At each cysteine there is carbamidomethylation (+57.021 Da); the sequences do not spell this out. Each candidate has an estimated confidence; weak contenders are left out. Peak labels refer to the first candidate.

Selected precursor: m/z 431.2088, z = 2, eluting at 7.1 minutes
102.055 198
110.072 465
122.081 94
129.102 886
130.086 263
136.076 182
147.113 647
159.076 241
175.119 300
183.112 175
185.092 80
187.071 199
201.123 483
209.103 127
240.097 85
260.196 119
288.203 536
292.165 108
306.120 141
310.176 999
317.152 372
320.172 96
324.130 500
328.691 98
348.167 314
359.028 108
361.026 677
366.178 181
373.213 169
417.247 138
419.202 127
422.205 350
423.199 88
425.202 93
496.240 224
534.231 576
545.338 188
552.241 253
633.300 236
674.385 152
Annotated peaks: y(1) +K 147.113 | y(2) +Y 310.176 | y(3) +D 425.202 | y(4) +A 496.240 | y(5) +H 633.300 | y(5)(2+) 317.152 | b(3) +EVH 366.178 | b(5) +AD 552.241 | y(1)-H2O 129.102 | y(1)-NH3 130.086 | y(2)-H2O 292.165 | b(3)-H2O 348.167 | b(4)-H2O 419.202 | b(5)-H2O 534.231 | a(1) 102.055 | a(2) 201.123 | precursor-H2O(2+) 422.205 | int(AD-CO) 159.076 | int(AD) 187.071 | int(HA) 209.103 | int(HAD) 324.130 | int(VHAD) 423.199 | H immonium 110.072 | Y immonium 136.076
Sequences that fit:
1. EVHADYK - 99%
Modified residues: none
Molecular formula: C38H56N10O13
Error: +0.2 ppm
Bonds covered: 5 of 6
Source protein: STI1 domain-containing protein (AXG93_2953s1090, A0A176WLB3)
Taxon: Marchantia polymorpha
Residues the ladder does not order: E1-V2

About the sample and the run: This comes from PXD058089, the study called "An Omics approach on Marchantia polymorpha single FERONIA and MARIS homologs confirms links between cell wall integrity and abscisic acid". Sample origin: Marchantia polymorpha. Proteins were digested with trypsin. Measured on Q Exactive Plus (HCD).